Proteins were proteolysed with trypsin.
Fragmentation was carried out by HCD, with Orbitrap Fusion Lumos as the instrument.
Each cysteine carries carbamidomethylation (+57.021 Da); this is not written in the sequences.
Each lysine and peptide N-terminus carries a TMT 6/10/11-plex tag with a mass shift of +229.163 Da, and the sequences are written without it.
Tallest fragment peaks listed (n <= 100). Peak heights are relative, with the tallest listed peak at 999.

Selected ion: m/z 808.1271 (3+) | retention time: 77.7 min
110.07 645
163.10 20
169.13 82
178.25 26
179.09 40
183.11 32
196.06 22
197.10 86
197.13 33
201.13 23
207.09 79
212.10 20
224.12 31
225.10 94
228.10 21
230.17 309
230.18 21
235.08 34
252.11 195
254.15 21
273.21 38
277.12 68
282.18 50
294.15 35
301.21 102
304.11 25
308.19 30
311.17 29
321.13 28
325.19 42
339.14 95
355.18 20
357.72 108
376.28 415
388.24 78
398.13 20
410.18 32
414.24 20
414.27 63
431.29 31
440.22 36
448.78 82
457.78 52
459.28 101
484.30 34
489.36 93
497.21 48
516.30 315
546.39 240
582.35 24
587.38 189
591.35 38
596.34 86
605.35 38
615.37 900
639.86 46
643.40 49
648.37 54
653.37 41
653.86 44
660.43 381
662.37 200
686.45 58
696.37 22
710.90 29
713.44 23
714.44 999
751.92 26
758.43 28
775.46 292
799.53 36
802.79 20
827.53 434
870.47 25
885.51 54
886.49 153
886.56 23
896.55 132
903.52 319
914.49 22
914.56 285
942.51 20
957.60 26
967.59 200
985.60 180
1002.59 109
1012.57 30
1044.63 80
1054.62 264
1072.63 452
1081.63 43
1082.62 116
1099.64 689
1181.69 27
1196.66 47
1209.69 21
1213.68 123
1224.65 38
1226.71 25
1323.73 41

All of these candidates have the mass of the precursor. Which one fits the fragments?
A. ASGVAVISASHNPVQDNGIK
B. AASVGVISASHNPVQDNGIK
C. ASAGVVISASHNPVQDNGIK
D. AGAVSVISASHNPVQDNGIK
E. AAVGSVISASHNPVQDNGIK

Answer C: ASAGVVISASHNPVQDNGIK. In terms of matched b and y ions, the counts are 22 for A, 22 for B, 24 for C, 21 for D and 21 for E.

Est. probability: 99%
Fragment assignments: 110.07 [imm. H]; 169.13 [internal PV-CO]; 183.11 [internal IS-H2O]; 197.10 [internal SH-CO]; 197.13 [internal PV]; 201.13 [internal IS]; 207.09 [internal SH-H2O]; 212.10 [internal NP]; 224.12 [internal HN-CO]; 225.10 [internal SH]; 230.17 [intact tag]; 252.11 [internal HN]; 273.21 [a1]; 301.21 [b1]; 311.17 [internal NPV]; 321.13 [internal SHN-H2O]; 325.19 [internal PVQ]; 339.14 [internal SHN]; 376.28 [y1]; 388.24 [b2]; 410.18 [internal ASHN]; 431.29 [a3]; 440.22 [internal PVQD]; 459.28 [b3]; 489.36 [y2]; 516.30 [b4]; 546.39 [y3]; 587.38 [a5]; 596.34 [b11-H2O++]; 605.35 [b11++]; 615.37 [b5]; 643.40 [y4-NH3]; 653.37 [b12-H2O++]; 653.86 [b12-NH3++]; 660.43 [y4]; 662.37 [b12++]; 686.45 [a6]; 710.90 [b13++]; 714.44 [b6]; 751.92 [b14-NH3++]; 758.43 [y5-NH3]; 775.46 [y5]; 799.53 [a7]; 827.53 [b7]; 885.51 [y6-H2O]; 886.49 [y6-NH3]; 886.56 [a8]; 896.55 [b8-H2O]; 903.52 [y6]; 914.56 [b8]; 957.60 [a9]; 967.59 [b9-H2O]; 985.60 [b9]; 1002.59 [y7]; 1044.63 [a10]; 1054.62 [b10-H2O]; 1072.63 [b10]; 1081.63 [y8-H2O]; 1082.62 [y8-NH3]; 1099.64 [y8]; 1181.69 [a11]; 1196.66 [y9-NH3]; 1209.69 [b11]; 1213.68 [y9]; 1323.73 [b12]